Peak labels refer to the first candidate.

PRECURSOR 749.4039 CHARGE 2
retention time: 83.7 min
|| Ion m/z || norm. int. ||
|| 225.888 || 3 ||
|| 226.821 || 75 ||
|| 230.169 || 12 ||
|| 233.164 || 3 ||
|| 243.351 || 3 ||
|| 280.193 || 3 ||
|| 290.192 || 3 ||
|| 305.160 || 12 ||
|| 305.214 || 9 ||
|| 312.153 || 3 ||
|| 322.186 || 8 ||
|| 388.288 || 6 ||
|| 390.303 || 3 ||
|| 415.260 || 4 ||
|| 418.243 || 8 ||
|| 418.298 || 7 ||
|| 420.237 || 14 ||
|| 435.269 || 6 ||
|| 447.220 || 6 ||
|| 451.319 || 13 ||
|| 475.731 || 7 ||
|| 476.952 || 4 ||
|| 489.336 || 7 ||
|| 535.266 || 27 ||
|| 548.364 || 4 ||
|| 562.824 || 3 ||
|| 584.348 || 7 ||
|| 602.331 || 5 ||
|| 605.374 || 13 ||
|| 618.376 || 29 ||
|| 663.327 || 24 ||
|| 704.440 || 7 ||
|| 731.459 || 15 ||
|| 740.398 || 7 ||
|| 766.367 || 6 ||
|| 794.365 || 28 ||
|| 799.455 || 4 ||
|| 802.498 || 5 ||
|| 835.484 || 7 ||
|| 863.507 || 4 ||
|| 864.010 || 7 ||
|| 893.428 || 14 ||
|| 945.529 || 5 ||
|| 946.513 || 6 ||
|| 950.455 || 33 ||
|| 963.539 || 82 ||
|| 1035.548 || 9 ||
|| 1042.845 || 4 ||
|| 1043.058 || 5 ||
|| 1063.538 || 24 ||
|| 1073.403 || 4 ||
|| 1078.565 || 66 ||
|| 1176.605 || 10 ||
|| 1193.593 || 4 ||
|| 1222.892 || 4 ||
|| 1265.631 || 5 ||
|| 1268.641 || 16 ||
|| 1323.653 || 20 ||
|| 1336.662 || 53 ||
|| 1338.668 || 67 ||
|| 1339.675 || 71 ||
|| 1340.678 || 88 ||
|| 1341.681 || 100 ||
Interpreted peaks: 322.186 y2 +FR; 435.269 y3 +L; 605.374 y5 +GL; 704.440 y6 +V; 835.484 y7 +M; 418.243 y7(2+); 963.539 y8 +Q; 1078.565 y9 +D; 420.237 b1 +[TMTpro]-D; 535.266 b2 +D; 663.327 b3 +Q; 794.365 b4 +M; 893.428 b5 +V; 950.455 b6 +G; 1063.538 b7 +L; 1176.605 b8 +L; 305.160 y2-17; 946.513 y8-17; 766.367 a4; 1035.548 a7; 740.398 precursor-18(2+); 305.214 tag ion
Peptide: [TMTpro]-DDQMVGLLFR, very high, 99%
Mods: a TMTpro tag on the N-terminus
Chemical formula: C60[13C]7H109N15[15N]2O19S
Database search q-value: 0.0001
Protein: Heat-shock protein HSP33 homologue (Bd1255, Q6MNJ8)
Position in protein: 60-69
Taxon: Bdellovibrio bacteriovorus
Measured neutral mass: 1496.793 Da
Order taken from the database: F9-R10

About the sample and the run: Sample from Bdellovibrio bacteriovorus HD100. Experimental condition: strain: HD100 and K-12 MG1655; material: cell pellet; genotype: wild type; medium: Ca/HEPES buffer. Protease for the digest: trypsin. Instrument = Orbitrap Fusion Lumos.